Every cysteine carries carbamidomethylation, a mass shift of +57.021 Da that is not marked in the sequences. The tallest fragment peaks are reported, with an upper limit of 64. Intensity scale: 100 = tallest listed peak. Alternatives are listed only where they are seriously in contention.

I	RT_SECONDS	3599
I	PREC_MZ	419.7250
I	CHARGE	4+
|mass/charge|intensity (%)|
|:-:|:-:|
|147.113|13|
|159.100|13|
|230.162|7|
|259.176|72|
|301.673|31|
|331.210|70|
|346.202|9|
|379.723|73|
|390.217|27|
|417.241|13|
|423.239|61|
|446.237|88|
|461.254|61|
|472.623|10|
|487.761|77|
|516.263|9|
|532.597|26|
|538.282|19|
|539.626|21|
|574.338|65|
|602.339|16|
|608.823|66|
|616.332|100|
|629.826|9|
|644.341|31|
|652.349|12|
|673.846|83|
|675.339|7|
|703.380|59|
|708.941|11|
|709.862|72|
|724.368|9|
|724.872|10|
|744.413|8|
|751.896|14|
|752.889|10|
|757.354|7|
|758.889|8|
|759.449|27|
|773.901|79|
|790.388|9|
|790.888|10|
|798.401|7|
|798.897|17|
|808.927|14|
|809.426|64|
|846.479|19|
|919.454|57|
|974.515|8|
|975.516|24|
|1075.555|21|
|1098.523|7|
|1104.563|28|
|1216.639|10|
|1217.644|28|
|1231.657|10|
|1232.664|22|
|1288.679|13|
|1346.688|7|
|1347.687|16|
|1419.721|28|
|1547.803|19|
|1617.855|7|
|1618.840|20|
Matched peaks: 147.113 is y1, 230.162 is z2, 259.176 is c2, 301.673 is z5^2+, 331.210 is z3, 379.723 is z6^2+, 390.217 is c3, 423.239 is z7^2+, 446.237 is z4, 461.254 is c4, 487.761 is z8^2+, 538.282 is c9^2+, 574.338 is c5, 602.339 is z5, 608.823 is z10^2+, 616.332 is c10^2+, 644.341 is z11^2+, 673.846 is c11^2+, 703.380 is c6, 709.862 is z12^2+, 724.368 is c12^2+, 724.872 is c12^2+ isotope, 759.449 is z6+H, 773.901 is c13^2+, 846.479 is z7+H, 919.454 is c8, 974.515 is z8, 975.516 is z8+H, 1075.555 is c9, 1104.563 is z9+H, 1216.639 is z10, 1217.644 is z10+H, 1231.657 is c10, 1232.664 is y10, 1288.679 is z11+H, 1346.688 is c11, 1419.721 is z12+H
Match: LQMALEESRRDTVK
Confidence: confident
Modified residues: none
Formula: C69H122N22O24S
Calculated mass: 1674.8723 Da
Mass error: -0.8 ppm
Intensity explained: 80%
Bond coverage: 12 of 13
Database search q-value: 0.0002
Protein match: Epsin-2 (Epn2, Q8CHU3)
Position in protein: 260-273
Neutral mass: 1674.871 Da
Residues whose order the peaks leave open: L1-Q2

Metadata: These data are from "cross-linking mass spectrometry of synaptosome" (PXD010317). Source organism: Mus musculus. Experimental condition: run type: fraction series; strain: C57BL/6; material: hippocampus; extract: synaptosome fraction; treatment: DSSO cross-linking; fraction: SCX fraction 19. Protein cleavage by trypsin. Instrument = LTQ Orbitrap Elite; fragmentation = ETD.